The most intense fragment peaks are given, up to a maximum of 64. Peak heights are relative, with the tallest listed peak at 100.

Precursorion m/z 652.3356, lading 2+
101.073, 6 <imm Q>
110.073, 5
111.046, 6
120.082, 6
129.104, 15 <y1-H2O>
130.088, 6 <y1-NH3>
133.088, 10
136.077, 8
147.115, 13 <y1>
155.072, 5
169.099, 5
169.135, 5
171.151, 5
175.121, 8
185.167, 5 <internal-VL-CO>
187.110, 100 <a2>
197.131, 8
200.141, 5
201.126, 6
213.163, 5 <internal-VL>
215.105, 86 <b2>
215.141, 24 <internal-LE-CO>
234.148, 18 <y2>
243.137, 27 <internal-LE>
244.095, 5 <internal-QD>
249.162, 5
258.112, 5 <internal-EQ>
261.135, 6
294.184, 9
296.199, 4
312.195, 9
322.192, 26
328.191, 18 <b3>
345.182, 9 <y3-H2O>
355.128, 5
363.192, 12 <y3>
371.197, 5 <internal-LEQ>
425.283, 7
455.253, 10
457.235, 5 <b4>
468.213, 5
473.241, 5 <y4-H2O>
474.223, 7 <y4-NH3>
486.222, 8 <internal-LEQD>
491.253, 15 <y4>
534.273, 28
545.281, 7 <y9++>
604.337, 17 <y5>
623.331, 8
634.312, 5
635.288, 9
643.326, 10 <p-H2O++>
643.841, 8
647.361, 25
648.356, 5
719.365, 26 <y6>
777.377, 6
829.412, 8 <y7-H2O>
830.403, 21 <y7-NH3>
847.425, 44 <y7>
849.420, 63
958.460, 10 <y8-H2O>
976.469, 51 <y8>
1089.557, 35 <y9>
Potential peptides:
1) DVLEQDLQESK	90%
Formula: C54H90N14O23
Error: +20.2 ppm
Bonds covered: 9 of 10
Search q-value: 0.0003
Observed mass: 1302.657 Da
Order not fixed by the main ion series: D1-V2

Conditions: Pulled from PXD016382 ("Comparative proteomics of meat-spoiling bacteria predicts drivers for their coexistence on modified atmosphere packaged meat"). Conditions of this sample: material: bacterial cells; medium: meat simulation medium; time: exponential growth phase. The proteins were cleaved with trypsin. The instrument in this experiment was Q Exactive HF-X; ions were fragmented by HCD.